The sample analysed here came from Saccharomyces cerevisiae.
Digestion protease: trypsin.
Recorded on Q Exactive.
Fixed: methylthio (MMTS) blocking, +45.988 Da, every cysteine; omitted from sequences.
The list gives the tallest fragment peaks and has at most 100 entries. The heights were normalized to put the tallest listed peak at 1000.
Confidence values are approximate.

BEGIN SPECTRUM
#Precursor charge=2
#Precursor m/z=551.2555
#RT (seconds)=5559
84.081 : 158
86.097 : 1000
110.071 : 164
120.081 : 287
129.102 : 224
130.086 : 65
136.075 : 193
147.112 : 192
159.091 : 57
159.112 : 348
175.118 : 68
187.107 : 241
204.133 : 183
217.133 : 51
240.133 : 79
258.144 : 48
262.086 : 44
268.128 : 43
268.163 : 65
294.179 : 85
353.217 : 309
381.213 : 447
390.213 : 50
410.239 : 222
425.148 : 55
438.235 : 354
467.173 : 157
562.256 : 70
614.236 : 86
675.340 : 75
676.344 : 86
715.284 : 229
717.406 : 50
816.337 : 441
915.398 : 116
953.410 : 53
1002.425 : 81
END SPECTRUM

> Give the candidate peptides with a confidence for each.
1) VSVTTFNCGK	0.99

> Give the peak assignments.
ion	m/z
imm. K-17	84.081
imm. F	120.081
y1-18	129.102
y1-17	130.086
y1	147.112
a2	159.112
b2	187.107
y2	204.133
b3-18	268.163
y4	467.173
y5	614.236
y6	715.284
y7	816.337
y8	915.398
y9	1002.425

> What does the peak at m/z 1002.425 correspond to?
The signal at m/z 1002.425 is annotated y9: the last 9 residues (SVTTFNCGK), charge 1+.

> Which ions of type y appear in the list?
y1, y2, y4, y5, y6, y7, y8 and y9.

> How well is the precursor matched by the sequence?
m/z (calc) = 551.2570; error = -2.7 ppm.